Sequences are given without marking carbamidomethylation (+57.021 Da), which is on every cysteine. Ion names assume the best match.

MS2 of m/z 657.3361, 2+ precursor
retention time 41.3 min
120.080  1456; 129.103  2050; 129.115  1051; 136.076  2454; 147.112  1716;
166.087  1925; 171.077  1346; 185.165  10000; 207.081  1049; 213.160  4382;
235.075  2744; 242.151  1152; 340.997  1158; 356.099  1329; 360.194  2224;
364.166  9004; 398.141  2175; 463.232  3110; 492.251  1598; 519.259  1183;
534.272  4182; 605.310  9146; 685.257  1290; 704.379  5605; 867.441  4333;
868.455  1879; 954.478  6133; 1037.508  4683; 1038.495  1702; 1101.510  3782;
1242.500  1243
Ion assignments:
| m/z | ion |
|---|---|
| 129.103 | y1-H2O |
| 136.076 | imm. Y |
| 147.112 | y1 |
| 185.165 | a2 |
| 207.081 | int M(+15.99)S-CO |
| 213.160 | b2 |
| 235.075 | int M(+15.99)S |
| 242.151 | int VAA |
| 360.194 | b3 |
| 364.166 | y3 |
| 398.141 | int M(+15.99)SY |
| 463.232 | y4 |
| 534.272 | y5 |
| 605.310 | y6 |
| 704.379 | y7 |
| 867.441 | y8 |
| 954.478 | y9 |
| 1037.508 | y10-CH4SO |
| 1101.510 | y10 |
Proposed peptide: LVM(+15.99)SYVAAVCGK [99%]
Elemental formula: C57H96N14O17S2; Precursor error: +4.3 ppm; Bonds covered: 9 of 11; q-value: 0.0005; Observed mass: 1312.658 Da; Order not shown by the fragments: L1-V2, C10-G11

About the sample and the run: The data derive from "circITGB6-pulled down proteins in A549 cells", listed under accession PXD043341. Sample species: Homo sapiens. Recorded for this sample: strain: A549; material: cell lysate pull-down eluate. Proteolysis: trypsin. Measured on Q Exactive (HCD).